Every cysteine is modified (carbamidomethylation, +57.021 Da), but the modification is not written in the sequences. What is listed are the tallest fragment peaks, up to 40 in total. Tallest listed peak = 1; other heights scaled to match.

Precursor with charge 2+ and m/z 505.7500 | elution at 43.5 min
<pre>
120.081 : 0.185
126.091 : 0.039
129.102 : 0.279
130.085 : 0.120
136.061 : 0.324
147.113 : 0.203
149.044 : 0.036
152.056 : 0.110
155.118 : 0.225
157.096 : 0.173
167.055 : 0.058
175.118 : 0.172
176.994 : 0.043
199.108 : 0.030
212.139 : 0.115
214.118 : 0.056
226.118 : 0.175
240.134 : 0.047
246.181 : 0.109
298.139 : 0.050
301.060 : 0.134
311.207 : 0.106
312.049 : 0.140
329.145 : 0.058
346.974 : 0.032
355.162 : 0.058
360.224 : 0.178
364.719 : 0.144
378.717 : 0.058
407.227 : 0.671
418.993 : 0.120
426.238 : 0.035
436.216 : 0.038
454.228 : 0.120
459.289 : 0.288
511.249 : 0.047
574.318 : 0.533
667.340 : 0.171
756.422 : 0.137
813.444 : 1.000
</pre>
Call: VGS(ph)LDVNVK
Est. probability: 99%
Mods: phosphorylation on S3
Formula: C40H72N11O17P
Calculated monoisotopic mass: 1009.4845 Da
Matched intensity: 65%
Bond coverage: 6 of 8
Protein: AHNAK nucleoprotein (Ahnak, E9Q616)
Protein's organism: Mus musculus
Assignments: 129.102 (a2), 130.085 (y1-17), 147.113 (y1), 157.096 (b2), 214.118 (internal VN), 226.118 (b3-98), 246.181 (y2), 329.145 (internal DVN), 360.224 (y3), 378.717 (y7-98^2+), 407.227 (y8-98^2+), 454.228 (b5-98), 459.289 (y4), 574.318 (y5), 667.340 (b7-98), 756.422 (y7-98), 813.444 (y8-98)

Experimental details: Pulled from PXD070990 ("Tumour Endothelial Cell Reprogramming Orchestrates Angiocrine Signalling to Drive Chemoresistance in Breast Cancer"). The material is from Mus musculus. Recorded for this sample: strain: MMTV-PyMT tumour-derived cancer cells; material: cultured tumour epithelial cells; time: 2 days; extract: phosphopeptides (TiO2 enrichment). Cleavage enzyme: trypsin. These spectra were measured on Q Exactive.